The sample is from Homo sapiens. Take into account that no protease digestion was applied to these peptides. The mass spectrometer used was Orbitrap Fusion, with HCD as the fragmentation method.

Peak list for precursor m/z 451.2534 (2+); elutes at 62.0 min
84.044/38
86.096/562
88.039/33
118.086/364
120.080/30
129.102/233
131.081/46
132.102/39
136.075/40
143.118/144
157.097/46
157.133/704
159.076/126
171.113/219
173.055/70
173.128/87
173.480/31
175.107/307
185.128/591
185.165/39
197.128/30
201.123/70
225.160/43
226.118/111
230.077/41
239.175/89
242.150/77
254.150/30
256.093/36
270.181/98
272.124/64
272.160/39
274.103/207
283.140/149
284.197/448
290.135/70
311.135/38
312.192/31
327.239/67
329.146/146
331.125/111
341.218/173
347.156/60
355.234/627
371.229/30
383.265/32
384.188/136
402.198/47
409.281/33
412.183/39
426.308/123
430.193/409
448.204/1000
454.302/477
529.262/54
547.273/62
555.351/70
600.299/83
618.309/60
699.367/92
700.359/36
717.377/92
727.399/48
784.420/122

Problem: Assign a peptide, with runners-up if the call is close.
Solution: {"AIVAVTGDGV": "99%"}

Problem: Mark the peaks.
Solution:
Imm-L/I: 86.096
Imm-D: 88.039
y1: 118.086
internal-TG-CO: 131.081
internal-VA-CO: 143.118
y2-H2O: 157.097
a2: 157.133
internal-TG: 159.076
internal-VA: 171.113
internal-GD: 173.055
internal-VT-CO: 173.128
y2: 175.107
b2: 185.128
internal-VT: 201.123
internal-GDG: 230.077
internal-AVT-H2O: 254.150
internal-TGD-H2O: 256.093
internal-VAV: 270.181
y3-H2O: 272.124
internal-AVT: 272.160
internal-TGD: 274.103
b3: 284.197
y3: 290.135
a4: 327.239
y4-H2O: 329.146
internal-TGDG: 331.125
y4: 347.156
b4: 355.234
internal-VAVT: 371.229
internal-IVAV: 383.265
a5: 426.308
y5-H2O: 430.193
y5: 448.204
b5: 454.302
y6-H2O: 529.262
y6: 547.273
b6: 555.351
y7-H2O: 600.299
y7: 618.309
y8-H2O: 699.367
y8: 717.377
b8: 727.399
b9: 784.420

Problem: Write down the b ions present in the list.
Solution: b2, b3, b4, b5, b6, b8 and b9.

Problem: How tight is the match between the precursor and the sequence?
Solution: Calc. m/z 451.2531, error +0.7 ppm.

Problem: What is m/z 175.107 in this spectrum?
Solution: m/z: 175.107 | Ion: y2 | Description: the last 2 residues (GV), charge 1+